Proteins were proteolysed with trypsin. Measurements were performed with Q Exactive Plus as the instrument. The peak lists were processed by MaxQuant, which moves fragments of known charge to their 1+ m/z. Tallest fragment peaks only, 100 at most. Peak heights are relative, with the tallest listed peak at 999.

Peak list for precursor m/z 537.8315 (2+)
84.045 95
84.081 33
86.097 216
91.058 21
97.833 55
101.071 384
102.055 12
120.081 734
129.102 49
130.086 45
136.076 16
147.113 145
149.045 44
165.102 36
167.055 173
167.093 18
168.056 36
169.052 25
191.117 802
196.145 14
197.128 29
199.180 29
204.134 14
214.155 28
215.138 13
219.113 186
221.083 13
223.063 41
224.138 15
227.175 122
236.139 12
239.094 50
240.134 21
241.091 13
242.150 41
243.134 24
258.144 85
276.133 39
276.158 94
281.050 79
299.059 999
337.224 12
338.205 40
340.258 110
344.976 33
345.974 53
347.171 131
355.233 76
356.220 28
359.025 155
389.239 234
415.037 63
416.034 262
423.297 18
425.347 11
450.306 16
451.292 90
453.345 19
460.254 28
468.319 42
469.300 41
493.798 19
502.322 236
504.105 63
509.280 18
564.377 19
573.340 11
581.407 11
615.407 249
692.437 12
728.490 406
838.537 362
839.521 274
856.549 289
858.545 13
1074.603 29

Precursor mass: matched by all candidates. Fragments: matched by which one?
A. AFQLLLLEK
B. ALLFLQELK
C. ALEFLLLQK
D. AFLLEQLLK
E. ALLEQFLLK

AFQLLLLEK, choice A.

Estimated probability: 0.99
Matched peaks: 84.05 [immonium E-H2O]; 84.08 [immonium K-NH3]; 86.10 [immonium L/I]; 101.07 [immonium Q]; 102.06 [immonium E]; 120.08 [immonium F]; 129.10 [y1-H2O]; 130.09 [y1-NH3]; 147.11 [y1]; 191.12 [a2]; 199.18 [internal LL-CO]; 214.16 [internal QL-CO]; 215.14 [internal LE-CO]; 219.11 [b2]; 227.18 [internal LL]; 242.15 [internal QL]; 243.13 [internal LE]; 258.14 [y2-H2O]; 276.13 [internal FQ]; 276.16 [y2]; 338.21 [internal LLE-H2O]; 340.26 [internal LLL]; 347.17 [b3]; 355.23 [internal QLL]; 356.22 [internal LLE]; 389.24 [y3]; 453.35 [internal LLLL]; 460.25 [b4]; 468.32 [internal QLLL]; 469.30 [internal LLLE]; 493.80 [y8-NH3++]; 502.32 [y4]; 573.34 [b5]; 615.41 [y5]; 728.49 [y6]; 838.54 [y7-H2O]; 839.52 [y7-NH3]; 856.55 [y7]